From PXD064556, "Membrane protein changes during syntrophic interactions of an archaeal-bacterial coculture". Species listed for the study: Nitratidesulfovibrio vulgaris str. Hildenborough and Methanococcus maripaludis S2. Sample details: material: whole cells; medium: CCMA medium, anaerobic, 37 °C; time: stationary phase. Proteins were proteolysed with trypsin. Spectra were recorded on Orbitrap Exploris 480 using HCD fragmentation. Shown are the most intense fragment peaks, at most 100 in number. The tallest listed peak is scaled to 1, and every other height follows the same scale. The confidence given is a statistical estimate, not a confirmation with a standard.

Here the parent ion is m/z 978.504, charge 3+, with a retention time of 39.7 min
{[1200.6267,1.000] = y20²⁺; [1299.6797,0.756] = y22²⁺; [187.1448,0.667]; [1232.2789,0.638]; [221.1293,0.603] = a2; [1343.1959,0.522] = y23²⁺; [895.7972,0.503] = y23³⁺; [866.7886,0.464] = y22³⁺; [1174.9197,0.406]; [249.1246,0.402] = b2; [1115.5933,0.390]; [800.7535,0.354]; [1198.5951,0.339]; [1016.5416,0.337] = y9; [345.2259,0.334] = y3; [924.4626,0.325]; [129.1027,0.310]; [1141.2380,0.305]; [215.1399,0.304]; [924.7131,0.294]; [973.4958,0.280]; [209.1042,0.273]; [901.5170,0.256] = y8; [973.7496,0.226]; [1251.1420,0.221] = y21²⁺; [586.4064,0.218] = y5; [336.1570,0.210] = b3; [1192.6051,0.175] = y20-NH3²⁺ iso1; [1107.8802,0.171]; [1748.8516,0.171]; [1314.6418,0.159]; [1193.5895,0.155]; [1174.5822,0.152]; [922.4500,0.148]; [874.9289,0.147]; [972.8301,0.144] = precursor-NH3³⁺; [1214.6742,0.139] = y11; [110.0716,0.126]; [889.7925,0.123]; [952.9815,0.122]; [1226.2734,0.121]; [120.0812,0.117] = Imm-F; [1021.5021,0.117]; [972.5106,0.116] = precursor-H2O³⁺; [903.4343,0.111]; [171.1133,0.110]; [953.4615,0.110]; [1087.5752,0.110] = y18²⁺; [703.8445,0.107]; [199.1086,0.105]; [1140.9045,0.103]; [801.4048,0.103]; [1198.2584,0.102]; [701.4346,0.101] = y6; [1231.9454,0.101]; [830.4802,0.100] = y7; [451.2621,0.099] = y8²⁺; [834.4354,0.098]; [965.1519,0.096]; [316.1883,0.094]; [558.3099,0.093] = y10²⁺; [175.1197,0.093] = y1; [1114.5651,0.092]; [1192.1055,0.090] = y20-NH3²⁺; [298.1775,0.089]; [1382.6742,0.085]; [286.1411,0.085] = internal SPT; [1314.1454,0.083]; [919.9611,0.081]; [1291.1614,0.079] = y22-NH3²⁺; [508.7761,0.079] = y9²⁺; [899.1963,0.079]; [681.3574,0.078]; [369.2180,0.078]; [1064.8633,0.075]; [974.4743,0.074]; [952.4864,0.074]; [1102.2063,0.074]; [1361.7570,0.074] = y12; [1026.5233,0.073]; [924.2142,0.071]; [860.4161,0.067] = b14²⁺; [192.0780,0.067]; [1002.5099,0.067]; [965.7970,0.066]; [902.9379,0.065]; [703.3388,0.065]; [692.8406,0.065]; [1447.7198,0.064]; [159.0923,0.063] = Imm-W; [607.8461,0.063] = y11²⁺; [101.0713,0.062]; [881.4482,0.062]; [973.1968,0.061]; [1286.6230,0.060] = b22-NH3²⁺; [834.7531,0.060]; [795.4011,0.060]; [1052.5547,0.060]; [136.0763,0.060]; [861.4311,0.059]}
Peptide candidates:
* TFSPTPENINREWFVVDAEDKILGR 99%
Mods: none | Calculated monoisotopic mass: 2932.4719 Da | Bond coverage: 15 of 24 | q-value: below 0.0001 | Source protein: Large ribosomal subunit protein uL13 (rplM, Q728T4) | Residues: 3-27 | Observed mass: 2932.490 Da